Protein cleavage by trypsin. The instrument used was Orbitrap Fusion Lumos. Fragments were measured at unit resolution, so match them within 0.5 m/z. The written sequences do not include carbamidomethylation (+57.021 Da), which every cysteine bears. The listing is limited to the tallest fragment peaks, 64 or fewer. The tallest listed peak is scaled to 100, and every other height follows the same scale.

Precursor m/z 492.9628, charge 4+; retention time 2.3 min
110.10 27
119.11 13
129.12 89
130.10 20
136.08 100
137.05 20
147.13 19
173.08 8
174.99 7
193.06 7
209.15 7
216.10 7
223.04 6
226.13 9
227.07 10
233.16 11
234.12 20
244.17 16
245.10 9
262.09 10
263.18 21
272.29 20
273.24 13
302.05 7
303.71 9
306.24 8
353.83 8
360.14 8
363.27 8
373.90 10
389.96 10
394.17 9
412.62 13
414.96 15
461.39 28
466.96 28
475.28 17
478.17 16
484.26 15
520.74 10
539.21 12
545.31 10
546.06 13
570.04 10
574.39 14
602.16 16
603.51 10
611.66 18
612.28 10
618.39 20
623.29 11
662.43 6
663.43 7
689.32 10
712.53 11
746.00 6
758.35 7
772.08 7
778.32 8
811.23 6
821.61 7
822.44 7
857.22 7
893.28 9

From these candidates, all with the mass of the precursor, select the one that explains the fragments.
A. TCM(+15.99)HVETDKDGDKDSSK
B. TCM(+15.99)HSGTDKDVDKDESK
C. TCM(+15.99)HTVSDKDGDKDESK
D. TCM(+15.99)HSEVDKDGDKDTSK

Chosen: C (TCM(+15.99)HTVSDKDGDKDESK).

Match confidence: near certain, 98%
Matched peaks: 147.13 = y1 | 234.12 = y2 | 363.27 = y3 | 478.17 = y4 | 303.71 = y5++ | 778.32 = y7 | 893.28 = y8 | 612.28 = y11++ | 712.53 = y13++ | 262.09 = b2 | 546.06 = b4 | 129.12 = y1-H2O | 216.10 = y2-H2O | 110.10 = imm H